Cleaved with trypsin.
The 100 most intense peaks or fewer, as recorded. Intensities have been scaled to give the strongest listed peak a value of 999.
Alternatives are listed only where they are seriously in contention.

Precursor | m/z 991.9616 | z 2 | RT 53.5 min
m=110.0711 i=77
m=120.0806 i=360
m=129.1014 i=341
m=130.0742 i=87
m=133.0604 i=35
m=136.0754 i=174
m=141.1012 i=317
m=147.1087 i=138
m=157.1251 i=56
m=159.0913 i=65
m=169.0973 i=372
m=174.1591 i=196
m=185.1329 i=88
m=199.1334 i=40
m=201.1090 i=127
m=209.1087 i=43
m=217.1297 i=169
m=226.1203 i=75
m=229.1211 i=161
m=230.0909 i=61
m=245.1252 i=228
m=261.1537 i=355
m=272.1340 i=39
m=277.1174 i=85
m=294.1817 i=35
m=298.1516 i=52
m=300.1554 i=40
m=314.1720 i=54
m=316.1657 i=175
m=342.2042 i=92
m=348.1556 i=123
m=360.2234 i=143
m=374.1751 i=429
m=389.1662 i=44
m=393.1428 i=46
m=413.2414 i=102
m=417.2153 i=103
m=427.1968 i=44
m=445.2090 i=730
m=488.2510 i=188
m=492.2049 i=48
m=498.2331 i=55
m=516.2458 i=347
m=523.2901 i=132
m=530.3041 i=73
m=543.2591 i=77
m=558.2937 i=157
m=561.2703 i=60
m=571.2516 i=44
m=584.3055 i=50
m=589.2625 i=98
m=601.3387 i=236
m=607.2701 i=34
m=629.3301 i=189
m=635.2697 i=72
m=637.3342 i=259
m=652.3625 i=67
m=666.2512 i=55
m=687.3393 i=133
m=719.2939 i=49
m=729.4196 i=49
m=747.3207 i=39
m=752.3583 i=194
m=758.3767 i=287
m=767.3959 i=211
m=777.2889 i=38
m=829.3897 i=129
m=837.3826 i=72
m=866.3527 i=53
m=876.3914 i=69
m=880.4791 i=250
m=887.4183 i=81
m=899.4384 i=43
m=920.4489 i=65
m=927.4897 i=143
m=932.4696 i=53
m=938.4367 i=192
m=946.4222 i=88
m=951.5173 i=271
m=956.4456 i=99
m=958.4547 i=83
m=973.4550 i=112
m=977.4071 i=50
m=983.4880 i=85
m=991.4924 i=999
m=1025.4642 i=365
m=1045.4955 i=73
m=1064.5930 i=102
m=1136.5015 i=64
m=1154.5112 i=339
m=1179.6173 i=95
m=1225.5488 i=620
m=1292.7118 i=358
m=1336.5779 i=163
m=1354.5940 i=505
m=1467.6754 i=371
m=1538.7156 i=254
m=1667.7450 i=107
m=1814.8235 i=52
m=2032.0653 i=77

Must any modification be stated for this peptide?
Modifications to report: none.

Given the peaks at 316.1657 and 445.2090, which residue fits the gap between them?
Gap of 129.0433 observed, consistent with residue mass 129.0426 for glutamate (E).

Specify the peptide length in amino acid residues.
Number of residues: 17.

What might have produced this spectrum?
{"APFEALEAESWDNYVNK": 0.99}

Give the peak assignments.
120.0806 -> immonium F, 129.1014 -> y1-H2O, 136.0754 -> immonium Y, 141.1012 -> a2, 159.0913 -> immonium W, 169.0973 -> b2, 261.1537 -> y2, 277.1174 -> internal-FE, 298.1516 -> b3-H2O, 314.1720 -> internal-EAL, 316.1657 -> b3, 348.1556 -> internal-FEA, 360.2234 -> y3, 393.1428 -> internal-DNY, 417.2153 -> a4, 427.1968 -> b4-H2O, 445.2090 -> b4, 488.2510 -> a5, 498.2331 -> b5-H2O, 516.2458 -> b5, 523.2901 -> y4, 558.2937 -> internal-PFEAL, 601.3387 -> a6, 629.3301 -> b6, 637.3342 -> y5, 687.3393 -> internal-PFEALE, 752.3583 -> y6, 758.3767 -> b7, 938.4367 -> y7, 956.4456 -> y16(2+), 958.4547 -> b9, 1025.4642 -> y8, 1136.5015 -> y9-H2O, 1154.5112 -> y9, 1225.5488 -> y10, 1336.5779 -> y11-H2O, 1354.5940 -> y11, 1467.6754 -> y12, 1538.7156 -> y13, 1667.7450 -> y14, 1814.8235 -> y15

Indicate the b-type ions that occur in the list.
b2, b3, b4, b5, b6, b7 and b9.